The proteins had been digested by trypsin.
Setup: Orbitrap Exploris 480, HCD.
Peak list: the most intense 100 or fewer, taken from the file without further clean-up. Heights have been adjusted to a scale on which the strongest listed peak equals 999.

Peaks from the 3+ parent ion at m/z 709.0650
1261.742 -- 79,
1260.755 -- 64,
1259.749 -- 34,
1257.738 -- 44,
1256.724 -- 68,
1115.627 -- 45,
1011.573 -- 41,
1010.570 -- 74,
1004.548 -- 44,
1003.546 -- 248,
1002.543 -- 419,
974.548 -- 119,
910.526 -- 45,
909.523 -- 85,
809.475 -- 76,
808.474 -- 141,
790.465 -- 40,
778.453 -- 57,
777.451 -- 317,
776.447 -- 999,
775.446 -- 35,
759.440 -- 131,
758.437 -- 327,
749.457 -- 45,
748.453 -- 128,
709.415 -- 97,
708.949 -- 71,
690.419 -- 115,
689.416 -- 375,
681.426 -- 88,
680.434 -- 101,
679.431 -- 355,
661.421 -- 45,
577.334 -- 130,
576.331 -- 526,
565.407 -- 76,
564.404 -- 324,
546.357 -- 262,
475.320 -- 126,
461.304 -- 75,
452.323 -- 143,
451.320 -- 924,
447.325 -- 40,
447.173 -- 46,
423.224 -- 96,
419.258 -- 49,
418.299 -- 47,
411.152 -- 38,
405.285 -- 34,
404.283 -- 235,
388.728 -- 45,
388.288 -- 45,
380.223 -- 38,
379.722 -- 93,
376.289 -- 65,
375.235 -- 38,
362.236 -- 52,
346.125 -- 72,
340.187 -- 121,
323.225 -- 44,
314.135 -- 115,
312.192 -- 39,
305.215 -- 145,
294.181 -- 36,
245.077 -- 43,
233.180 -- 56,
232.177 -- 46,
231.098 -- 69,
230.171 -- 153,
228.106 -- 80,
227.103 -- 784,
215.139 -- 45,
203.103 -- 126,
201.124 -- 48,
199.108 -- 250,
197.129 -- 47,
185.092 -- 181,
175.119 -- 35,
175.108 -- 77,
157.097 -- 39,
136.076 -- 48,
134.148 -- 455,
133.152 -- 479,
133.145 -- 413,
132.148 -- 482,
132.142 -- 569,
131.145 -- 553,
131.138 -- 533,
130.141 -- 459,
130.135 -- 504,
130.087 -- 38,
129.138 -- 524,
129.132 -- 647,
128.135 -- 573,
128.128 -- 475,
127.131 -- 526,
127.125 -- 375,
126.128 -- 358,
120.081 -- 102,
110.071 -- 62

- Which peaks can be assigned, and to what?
  451.320 is y(1) | 564.404 is y(2) | 679.431 is y(3) | 808.474 is y(4) | 909.523 is y(5) | 1010.570 is y(6) | 404.283 is b(1) | 461.304 is b(2) | 576.331 is b(3) | 689.416 is b(4) | 776.447 is b(5) | 1002.543 is b(7) | 1115.627 is b(8) | 661.421 is y(3)-H2O | 790.465 is y(4)-H2O | 758.437 is b(5)-H2O | 376.289 is a(1) | 748.453 is a(5) | 974.548 is a(7) | 157.097 is SP-CO internal | 175.108 is TT-CO internal | 185.092 is SP internal | 197.129 is IT-H2O internal | 199.108 is PE-CO internal | 201.124 is LS internal | 203.103 is TT internal | 215.139 is IT internal | 227.103 is PE internal | 231.098 is TE internal | 245.077 is ED internal | 314.135 is SPE internal | 340.187 is PEI internal | 346.125 is TED internal | 447.173 is TTED internal | 305.215 is cleaved tag | 126.128 is reporter | 127.125 is reporter | 127.131 is reporter | 128.128 is reporter | 128.135 is reporter | 129.132 is reporter | 129.138 is reporter | 130.135 is reporter | 130.141 is reporter | 131.138 is reporter | 131.145 is reporter | 132.142 is reporter | 132.148 is reporter | 133.145 is reporter | 133.152 is reporter | 134.148 is reporter | 228.106 is PE internal 13C | 405.285 is b(1) 13C | 452.323 is y(1) 13C | 565.407 is y(2) 13C | 577.334 is b(3) 13C | 680.434 is y(3) 13C | 690.419 is b(4) 13C | 749.457 is a(5) 13C | 759.440 is b(5)-H2O 13C | 777.451 is b(5) 13C | 778.453 is b(5) 13C2 | 809.475 is y(4) 13C | 910.526 is y(5) 13C | 1003.546 is b(7) 13C | 1004.548 is b(7) 13C2 | 1011.573 is y(6) 13C

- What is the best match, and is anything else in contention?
  1) [TMTpro]-VGDLSPEITTEDIK[TMTpro], probability 99%

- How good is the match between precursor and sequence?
  Using the theoretical m/z of 709.0676, one obtains an error of -3.7 ppm.